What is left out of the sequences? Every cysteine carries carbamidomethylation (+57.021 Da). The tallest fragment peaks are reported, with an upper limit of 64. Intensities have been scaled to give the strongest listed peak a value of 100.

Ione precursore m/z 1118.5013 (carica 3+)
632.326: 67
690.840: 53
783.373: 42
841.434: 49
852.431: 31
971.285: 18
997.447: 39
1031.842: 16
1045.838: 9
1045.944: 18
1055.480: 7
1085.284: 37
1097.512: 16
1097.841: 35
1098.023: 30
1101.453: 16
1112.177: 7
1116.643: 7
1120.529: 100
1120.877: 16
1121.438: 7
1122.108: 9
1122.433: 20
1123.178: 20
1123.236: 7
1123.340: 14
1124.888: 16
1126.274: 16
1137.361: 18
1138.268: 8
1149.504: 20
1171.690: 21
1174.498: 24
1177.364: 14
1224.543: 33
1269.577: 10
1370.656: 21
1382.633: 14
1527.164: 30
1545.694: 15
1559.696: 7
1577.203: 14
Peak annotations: no ion series assigned
Call: no confident match
Precursor neutral mass: 3352.482 Da

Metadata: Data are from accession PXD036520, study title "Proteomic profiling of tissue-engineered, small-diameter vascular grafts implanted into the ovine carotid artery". The sample analysed here came from Ovis aries. Digestion protease: trypsin. Data were collected on timsTOF Pro.